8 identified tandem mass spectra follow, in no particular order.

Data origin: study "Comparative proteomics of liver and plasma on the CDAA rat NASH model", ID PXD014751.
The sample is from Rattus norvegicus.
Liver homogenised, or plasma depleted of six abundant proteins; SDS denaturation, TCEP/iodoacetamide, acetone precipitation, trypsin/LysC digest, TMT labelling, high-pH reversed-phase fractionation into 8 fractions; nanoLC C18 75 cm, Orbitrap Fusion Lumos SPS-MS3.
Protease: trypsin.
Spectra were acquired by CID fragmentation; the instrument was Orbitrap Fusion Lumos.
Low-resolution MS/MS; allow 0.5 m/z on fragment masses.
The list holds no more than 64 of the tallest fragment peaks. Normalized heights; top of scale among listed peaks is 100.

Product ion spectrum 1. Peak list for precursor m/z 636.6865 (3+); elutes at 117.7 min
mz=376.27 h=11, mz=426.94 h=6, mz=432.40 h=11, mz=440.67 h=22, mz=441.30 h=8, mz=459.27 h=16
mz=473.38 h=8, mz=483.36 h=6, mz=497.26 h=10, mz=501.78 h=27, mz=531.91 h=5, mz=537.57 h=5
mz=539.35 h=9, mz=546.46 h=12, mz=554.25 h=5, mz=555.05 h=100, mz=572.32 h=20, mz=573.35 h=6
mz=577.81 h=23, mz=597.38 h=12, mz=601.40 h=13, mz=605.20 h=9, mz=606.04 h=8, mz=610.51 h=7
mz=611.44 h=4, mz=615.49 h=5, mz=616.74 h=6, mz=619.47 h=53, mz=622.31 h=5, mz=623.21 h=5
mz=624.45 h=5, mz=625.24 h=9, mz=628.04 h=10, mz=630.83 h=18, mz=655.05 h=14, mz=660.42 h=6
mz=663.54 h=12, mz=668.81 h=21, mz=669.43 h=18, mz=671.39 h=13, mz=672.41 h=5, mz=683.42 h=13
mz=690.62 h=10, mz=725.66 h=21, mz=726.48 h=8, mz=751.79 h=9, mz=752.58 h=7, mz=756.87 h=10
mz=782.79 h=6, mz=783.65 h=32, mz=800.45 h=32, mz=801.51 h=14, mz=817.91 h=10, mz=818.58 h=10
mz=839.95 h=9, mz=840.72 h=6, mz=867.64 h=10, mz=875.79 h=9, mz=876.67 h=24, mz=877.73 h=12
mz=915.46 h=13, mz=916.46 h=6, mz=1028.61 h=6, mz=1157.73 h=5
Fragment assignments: 459.27 y_4, 572.32 y_5, 671.39 y_6, 800.45 y_7, 915.46 y_8, 1028.61 y_9, 1157.73 y_10, 622.31 b_3, 376.27 b_4 2+, 555.05 b_7 2+, 619.47 b_8 2+, 668.81 b_9 2+, 725.66 b_10 2+, 817.91 b_12 2+, 867.64 b_13 2+, 630.83 parent-H2O 3+, 573.35 y_5 M+1, 672.41 y_6 M+1, 801.51 y_7 M+1, 916.46 y_8 M+1
Proposed sequence: (+229.16)-RVHEEIDEVIGQVR - secure
Formula: C79[13C]4H139N24[15N]O26 | Bonds covered: 10 of 13 | Measured neutral mass: 1907.038 Da

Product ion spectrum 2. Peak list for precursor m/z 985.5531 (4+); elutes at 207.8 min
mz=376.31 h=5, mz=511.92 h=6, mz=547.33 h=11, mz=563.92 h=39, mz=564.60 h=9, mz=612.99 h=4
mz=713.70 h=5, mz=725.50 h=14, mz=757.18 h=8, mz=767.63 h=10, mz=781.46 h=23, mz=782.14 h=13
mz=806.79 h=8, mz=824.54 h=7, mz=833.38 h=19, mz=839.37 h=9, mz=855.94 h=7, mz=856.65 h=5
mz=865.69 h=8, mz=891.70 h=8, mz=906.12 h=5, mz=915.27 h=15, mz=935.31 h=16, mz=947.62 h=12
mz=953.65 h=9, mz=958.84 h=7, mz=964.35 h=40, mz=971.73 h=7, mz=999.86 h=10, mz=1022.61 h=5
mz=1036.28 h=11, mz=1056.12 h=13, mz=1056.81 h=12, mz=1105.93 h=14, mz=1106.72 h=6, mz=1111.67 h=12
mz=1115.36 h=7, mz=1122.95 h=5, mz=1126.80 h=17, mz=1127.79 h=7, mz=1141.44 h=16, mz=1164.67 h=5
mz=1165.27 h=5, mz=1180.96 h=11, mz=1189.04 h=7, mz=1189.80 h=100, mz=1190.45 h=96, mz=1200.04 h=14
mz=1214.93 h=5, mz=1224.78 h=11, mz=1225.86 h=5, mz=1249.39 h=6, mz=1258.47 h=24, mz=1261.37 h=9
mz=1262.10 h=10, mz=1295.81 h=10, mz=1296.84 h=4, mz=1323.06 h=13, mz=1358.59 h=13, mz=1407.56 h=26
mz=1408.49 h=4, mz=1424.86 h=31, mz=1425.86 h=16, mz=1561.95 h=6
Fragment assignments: 376.31 y_1, 1126.80 y_8, 563.92 y_8 2+, 1425.86 y_11, 713.70 y_11 2+, 757.18 y_12 2+, 806.79 y_13 2+, 891.70 y_15 2+, 935.31 y_16 2+, 999.86 y_17 2+, 1056.12 y_18 2+, 1105.93 y_19 2+, 1141.44 y_20 2+, 1189.80 y_21 2+, 1258.47 y_22 2+, 839.37 y_22 3+, 1323.06 y_23 2+, 1358.59 y_24 2+, 1200.04 y_33 3+, 725.50 b_5, 824.54 b_6, 953.65 b_7, 1111.67 b_9, 1224.78 b_10, 1295.81 b_11, 1424.86 b_12, 1561.95 b_13, 781.46 b_13 2+, 865.69 b_15 2+, 915.27 b_16 2+, 971.73 b_17 2+, 1036.28 b_18 2+, 1164.67 b_21 2+, 1407.56 b_26 2+, 1022.61 b_8-H2O, 1180.96 y_32 3+ or y_21-H2O 2+, 1127.79 y_8 M+1, 1225.86 b_10 M+1, 1296.84 b_11 M+1
Proposed sequence: (+229.16)-IGPVEVESALAEHPAVLESAVVSSPDPIRGEVVK(+229.16) - secure
Formula: C170[13C]8H294N42[15N]2O55 | Bonds covered: 20 of 33 | Measured neutral mass: 3938.183 Da

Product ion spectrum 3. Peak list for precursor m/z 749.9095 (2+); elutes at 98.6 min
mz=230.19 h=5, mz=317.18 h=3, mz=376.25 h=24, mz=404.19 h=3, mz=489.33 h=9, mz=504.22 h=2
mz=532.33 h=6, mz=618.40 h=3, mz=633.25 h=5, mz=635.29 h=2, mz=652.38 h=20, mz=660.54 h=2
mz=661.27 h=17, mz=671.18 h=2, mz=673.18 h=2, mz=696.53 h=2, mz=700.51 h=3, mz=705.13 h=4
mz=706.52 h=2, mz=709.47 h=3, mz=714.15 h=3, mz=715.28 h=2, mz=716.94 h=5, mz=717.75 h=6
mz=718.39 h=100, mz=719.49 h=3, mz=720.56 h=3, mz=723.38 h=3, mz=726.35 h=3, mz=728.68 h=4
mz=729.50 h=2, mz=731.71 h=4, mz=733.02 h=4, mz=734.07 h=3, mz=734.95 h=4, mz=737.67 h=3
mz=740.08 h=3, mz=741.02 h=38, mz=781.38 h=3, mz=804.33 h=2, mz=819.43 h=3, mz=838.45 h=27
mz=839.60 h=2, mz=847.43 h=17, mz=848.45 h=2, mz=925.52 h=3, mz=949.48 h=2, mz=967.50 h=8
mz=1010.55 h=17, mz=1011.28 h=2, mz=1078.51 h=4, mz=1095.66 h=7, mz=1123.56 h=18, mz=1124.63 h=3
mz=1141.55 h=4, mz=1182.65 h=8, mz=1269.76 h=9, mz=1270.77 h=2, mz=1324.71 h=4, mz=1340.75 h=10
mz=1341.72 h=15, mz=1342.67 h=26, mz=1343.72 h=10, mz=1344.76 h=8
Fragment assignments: 489.33 y_2, 652.38 y_3, 838.45 y_5, 967.50 y_6, 1182.65 y_8, 317.18 b_1, 404.19 b_2, 532.33 b_3, 661.27 b_4, 718.39 b_5, 847.43 b_6, 1010.55 b_7, 1123.56 b_8, 949.48 y_6-H2O, 1078.51 y_7-NH3, 504.22 a_3, 819.43 a_6, 376.25 y_1 or a_2, 741.02 parent-H2O 2+, 719.49 b_5 M+1, 839.60 y_5 M+1, 848.45 b_6 M+1, 1124.63 b_8 M+1
Proposed sequence: (+229.16)-SSQEGEYIK(+229.16) - secure
Formula: C60[13C]8H109N13[15N]2O22 | Bonds covered: 8 of 8 | Measured neutral mass: 1497.804 Da

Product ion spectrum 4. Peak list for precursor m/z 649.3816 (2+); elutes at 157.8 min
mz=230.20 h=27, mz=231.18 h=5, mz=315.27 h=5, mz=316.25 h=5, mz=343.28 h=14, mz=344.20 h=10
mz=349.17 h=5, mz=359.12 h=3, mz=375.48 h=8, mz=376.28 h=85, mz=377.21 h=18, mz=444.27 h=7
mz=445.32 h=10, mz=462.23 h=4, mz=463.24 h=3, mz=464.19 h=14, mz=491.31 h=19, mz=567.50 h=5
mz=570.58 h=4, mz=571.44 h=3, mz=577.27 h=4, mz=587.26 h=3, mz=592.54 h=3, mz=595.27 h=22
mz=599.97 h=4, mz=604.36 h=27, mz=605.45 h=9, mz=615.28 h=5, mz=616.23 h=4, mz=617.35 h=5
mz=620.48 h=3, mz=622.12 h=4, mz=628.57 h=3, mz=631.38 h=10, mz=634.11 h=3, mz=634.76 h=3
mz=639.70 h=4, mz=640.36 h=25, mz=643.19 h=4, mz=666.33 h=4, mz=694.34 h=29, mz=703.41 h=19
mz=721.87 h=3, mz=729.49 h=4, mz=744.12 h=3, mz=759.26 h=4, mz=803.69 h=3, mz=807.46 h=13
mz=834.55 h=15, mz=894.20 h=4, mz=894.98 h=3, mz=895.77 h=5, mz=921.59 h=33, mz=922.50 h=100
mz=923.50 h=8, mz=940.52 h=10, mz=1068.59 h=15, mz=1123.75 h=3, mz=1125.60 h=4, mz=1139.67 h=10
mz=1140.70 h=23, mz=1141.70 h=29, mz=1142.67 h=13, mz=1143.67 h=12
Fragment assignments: 376.28 y_1, 491.31 y_2, 604.36 y_3, 703.41 y_4, 834.55 y_5, 921.59 y_6, 377.21 b_1, 464.19 b_2, 595.27 b_3, 694.34 b_4, 807.46 b_5, 922.50 b_6, 587.26 y_3-NH3, 343.28 y_4-H2O 2+, 577.27 b_3-H2O, 349.17 a_1, 666.33 a_4, 640.36 parent-H2O 2+, 605.45 y_3 M+1, 923.50 b_6 M+1
Proposed sequence: (+229.16)-FSMVIDK(+229.16) - secure
Formula: C54[13C]8H102N10[15N]2O15S | Bonds covered: 6 of 6 | Measured neutral mass: 1296.749 Da

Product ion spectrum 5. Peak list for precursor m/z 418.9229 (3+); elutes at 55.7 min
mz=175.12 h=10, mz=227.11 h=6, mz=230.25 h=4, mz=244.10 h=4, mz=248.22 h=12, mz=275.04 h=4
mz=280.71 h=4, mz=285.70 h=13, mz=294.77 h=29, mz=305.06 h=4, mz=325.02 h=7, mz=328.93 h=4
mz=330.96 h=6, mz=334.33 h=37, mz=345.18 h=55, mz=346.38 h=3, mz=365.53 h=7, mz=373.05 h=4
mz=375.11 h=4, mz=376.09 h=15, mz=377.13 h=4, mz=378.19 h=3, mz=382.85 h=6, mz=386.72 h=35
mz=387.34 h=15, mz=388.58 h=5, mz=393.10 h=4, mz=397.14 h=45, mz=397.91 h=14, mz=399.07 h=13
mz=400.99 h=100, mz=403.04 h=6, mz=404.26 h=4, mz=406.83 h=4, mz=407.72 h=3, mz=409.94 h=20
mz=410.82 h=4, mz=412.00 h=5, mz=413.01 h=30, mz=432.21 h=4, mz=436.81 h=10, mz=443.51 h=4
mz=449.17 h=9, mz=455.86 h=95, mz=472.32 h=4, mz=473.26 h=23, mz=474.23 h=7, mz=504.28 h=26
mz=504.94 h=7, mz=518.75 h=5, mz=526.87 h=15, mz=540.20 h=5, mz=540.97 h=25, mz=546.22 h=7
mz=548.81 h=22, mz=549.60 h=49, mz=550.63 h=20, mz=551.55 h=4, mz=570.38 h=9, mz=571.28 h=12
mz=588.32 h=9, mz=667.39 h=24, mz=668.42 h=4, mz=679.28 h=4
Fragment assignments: 376.09 y_1, 473.26 y_2, 570.38 y_3, 667.39 y_4, 334.33 y_4 2+, 455.86 y_6 2+, 345.18 b_1, 432.21 b_2, 588.32 b_3, 294.77 b_3 2+, 571.28 b_3-NH3, 285.70 y_3 2+ or b_3-H2O 2+, 377.13 y_1 M+1, 474.23 y_2 M+1, 668.42 y_4 M+1
Proposed sequence: (+229.16)-DSRPPPK(+229.16) - secure
Formula: C50[13C]8H97N13[15N]2O15 | Bonds covered: 6 of 6 | Measured neutral mass: 1253.747 Da

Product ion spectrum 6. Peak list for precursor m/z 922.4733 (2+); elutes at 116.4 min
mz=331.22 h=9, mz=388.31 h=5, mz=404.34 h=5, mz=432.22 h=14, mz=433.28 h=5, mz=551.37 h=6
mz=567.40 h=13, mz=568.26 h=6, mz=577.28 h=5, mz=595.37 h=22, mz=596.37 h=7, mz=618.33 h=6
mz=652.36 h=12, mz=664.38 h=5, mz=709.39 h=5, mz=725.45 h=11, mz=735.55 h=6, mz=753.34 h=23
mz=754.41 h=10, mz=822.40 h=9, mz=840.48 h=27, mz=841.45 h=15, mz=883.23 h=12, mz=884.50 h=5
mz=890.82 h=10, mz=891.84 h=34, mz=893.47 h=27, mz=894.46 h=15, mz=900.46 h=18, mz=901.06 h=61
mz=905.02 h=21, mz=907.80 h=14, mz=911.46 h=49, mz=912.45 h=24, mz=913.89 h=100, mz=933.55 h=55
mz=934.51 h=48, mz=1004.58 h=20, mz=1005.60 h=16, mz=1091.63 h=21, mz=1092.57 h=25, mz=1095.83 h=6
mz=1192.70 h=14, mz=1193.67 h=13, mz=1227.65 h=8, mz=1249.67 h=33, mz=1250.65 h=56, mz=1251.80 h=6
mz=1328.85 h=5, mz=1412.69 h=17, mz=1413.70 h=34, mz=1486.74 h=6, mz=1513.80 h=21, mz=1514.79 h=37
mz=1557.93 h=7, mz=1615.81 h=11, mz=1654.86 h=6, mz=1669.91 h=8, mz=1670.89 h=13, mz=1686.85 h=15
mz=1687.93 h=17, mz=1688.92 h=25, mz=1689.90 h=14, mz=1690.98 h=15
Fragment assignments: 618.33 y_6, 933.55 y_9, 1004.58 y_10, 1091.63 y_11, 1192.70 y_12, 1249.67 y_13, 1412.69 y_14, 1513.80 y_15, 331.22 b_1, 432.22 b_2, 595.37 b_3, 652.36 b_4, 753.34 b_5, 840.48 b_6, 911.46 b_7, 1669.91 b_15, 577.28 b_3-H2O, 735.55 b_5-H2O, 822.40 b_6-H2O, 893.47 b_7-H2O, 404.34 a_2, 567.40 a_3, 725.45 a_5, 913.89 parent-H2O 2+, 433.28 b_2 M+1, 596.37 b_3 M+1, 754.41 b_5 M+1, 841.45 b_6 M+1, 894.46 b_7-H2O M+1, 912.45 b_7 M+1, 1005.60 y_10 M+1, 1193.67 y_12 M+1
Proposed sequence: (+229.16)-TTYGTSAPSMTSAALR - secure
Formula: C75[13C]4H131N20[15N]O27S | Bonds covered: 9 of 15 | Measured neutral mass: 1842.932 Da

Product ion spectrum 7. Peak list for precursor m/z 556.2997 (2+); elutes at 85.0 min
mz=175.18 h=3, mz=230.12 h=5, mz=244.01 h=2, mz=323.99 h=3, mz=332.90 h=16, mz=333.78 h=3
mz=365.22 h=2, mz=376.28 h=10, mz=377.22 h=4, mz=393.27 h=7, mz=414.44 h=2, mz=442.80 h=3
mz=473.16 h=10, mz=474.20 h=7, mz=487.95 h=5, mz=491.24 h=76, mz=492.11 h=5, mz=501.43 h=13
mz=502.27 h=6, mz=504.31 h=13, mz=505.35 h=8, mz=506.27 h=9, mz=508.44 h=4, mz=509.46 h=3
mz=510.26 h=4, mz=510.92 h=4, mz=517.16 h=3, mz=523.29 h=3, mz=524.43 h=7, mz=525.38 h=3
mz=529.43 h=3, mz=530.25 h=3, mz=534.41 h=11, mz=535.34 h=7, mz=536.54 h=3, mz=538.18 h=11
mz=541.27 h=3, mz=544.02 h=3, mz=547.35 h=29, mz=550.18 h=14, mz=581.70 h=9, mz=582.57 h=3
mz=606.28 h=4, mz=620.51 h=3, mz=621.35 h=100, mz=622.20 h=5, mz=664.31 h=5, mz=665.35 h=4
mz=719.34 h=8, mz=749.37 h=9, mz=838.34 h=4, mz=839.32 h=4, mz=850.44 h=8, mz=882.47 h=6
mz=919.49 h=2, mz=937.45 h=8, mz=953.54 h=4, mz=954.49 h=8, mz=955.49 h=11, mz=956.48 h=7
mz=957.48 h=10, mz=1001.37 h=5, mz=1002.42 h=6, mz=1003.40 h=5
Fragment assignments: 175.18 y_1, 491.24 y_4, 606.28 y_5, 719.34 y_6, 393.27 b_1, 506.27 b_2, 621.35 b_3, 749.37 b_4, 850.44 b_5, 937.45 b_6, 473.16 y_4-H2O, 919.49 b_6-H2O, 365.22 a_1, 547.35 parent-H2O 2+, 492.11 y_4 M+1, 622.20 b_3 M+1
Proposed sequence: (+229.16)-YLDQTSR - secure
Formula: C45[13C]4H79N12[15N]O16 | Bonds covered: 6 of 6 | Measured neutral mass: 1110.585 Da

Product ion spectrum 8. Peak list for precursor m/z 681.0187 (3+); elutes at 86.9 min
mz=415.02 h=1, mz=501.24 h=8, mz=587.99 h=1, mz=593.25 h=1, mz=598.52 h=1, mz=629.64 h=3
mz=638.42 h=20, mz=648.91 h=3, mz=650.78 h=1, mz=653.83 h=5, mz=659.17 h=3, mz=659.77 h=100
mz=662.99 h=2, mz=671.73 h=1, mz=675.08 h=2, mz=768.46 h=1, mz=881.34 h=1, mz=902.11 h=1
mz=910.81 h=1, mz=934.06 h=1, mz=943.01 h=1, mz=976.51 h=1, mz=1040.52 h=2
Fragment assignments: 659.77 y_6, 1040.52 y_9, 501.24 b_5 2+, 675.08 parent-H2O 3+
Proposed sequence: (+229.16)-LK(+229.16)EGDSM(+15.99)M(+15.99)GEQVAR - probable
Formula: C78[13C]8H147N21[15N]2O29S2 | Bonds covered: 2 of 13 | Measured neutral mass: 2040.034 Da